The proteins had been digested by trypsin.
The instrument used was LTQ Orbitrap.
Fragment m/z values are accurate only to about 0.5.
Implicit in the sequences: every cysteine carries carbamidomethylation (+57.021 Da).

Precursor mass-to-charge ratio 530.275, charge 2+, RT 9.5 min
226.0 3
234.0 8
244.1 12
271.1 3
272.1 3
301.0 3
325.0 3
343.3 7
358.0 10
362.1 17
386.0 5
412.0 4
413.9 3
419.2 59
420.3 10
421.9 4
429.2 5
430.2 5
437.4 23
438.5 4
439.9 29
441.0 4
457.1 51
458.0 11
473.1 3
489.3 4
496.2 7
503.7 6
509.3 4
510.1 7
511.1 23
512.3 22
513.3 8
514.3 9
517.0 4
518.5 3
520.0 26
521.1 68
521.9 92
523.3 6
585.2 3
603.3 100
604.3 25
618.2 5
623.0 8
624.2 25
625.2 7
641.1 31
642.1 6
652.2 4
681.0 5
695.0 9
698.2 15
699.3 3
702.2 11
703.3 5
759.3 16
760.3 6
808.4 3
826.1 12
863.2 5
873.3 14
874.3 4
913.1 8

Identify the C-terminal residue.
K = lysine.

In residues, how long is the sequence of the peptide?
Its length is 12 residues.

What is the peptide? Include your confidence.
DANGVAIGGASK 0.99

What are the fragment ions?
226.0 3 n/a
234.0 8 y(2)
244.1 12 n/a
271.1 3 n/a
272.1 3 n/a
301.0 3 b(3)
325.0 3 n/a
343.3 7 n/a
358.0 10 b(4)
362.1 17 y(4)
386.0 5 n/a
412.0 4 n/a
413.9 3 n/a
419.2 59 y(5)
420.3 10 y(5) isotope
421.9 4 n/a
429.2 5 n/a
430.2 5 n/a
437.4 23 y(10)^2+
438.5 4 n/a
439.9 29 n/a
441.0 4 n/a
457.1 51 b(5)
458.0 11 b(5) isotope
473.1 3 n/a
489.3 4 n/a
496.2 7 n/a
503.7 6 n/a
509.3 4 n/a
510.1 7 b(6)-18
511.1 23 b(6)-17
512.3 22 n/a
513.3 8 n/a
514.3 9 n/a
517.0 4 n/a
518.5 3 n/a
520.0 26 n/a
521.1 68 precursor-18^2+
521.9 92 n/a
523.3 6 n/a
585.2 3 y(7)-18
603.3 100 y(7)
604.3 25 y(7) isotope
618.2 5 n/a
623.0 8 n/a
624.2 25 b(7)-17
625.2 7 b(7)-17 isotope
641.1 31 b(7)
642.1 6 b(7) isotope
652.2 4 n/a
681.0 5 n/a
695.0 9 n/a
698.2 15 b(8)
699.3 3 b(8) isotope
702.2 11 y(8)
703.3 5 y(8) isotope
759.3 16 y(9)
760.3 6 y(9) isotope
808.4 3 n/a
826.1 12 n/a
863.2 5 n/a
873.3 14 y(10)
874.3 4 y(10) isotope
913.1 8 n/a

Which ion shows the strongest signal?
The signal at m/z 603.3 is annotated y(7): the last 7 residues (AIGGASK), charge 1+.

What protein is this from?
Outer membrane protein assembly factor BamA (bamA, A0A2N4TMG2, Ralstonia pickettii), residues 667 to 678.

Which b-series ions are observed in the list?
b3, b4, b5, b7 and b8.